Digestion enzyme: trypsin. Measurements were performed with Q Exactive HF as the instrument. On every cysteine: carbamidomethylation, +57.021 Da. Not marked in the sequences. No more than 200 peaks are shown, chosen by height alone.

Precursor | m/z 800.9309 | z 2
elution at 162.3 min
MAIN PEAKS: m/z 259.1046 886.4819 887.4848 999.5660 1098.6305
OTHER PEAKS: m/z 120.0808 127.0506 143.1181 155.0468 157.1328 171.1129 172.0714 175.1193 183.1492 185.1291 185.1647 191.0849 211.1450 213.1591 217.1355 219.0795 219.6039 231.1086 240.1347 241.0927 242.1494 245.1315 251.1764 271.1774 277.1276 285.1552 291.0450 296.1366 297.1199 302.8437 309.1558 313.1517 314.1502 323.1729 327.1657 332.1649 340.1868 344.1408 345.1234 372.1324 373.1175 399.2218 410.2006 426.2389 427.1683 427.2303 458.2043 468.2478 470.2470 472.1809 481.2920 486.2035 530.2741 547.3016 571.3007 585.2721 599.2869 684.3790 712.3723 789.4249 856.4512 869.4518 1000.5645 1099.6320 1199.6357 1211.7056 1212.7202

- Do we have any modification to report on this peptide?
  No modifications to list.

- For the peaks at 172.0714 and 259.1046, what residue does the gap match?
  A gap of 87.0332 fits serine (S), residue mass 87.0320.

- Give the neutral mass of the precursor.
  That works out to 1599.847 Da: (m/z − 1.00728) × 2.

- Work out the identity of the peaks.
  175.1193 y1, 547.3016 y4, 789.4249 y6, 886.4819 y7, 999.5660 y8, 1098.6305 y9, 1211.7056 y10, 172.0714 b2, 259.1046 b3, 271.1774 y2-NH3, 530.2741 y4-NH3, 869.4518 y7-NH3, 155.0468 b2-NH3, 241.0927 b3-H2O, 372.1324 b4-H2O, 373.1175 b4-NH3, 486.2035 b5-NH3, 585.2721 b6-NH3, 231.1086 a3, 183.1492 internal-LP-CO, 185.1647 internal-LV-CO, 191.0849 internal-SM-CO, 211.1450 internal-LP, 213.1591 internal-LV, 217.1355 internal-ML-CO, 219.0795 internal-SM, 245.1315 internal-ML, 314.1502 internal-SML-H2O, 332.1649 internal-SML, 340.1868 internal-PLE, 468.2478 internal-PLEQ, 599.2869 internal-PLEQM, 712.3723 internal-PLEQML, 887.4848 y7 13C, 1000.5645 y8 13C, 1099.6320 y9 13C

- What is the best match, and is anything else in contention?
  #1 GNSMLVLPLEQMLR, probability 0.99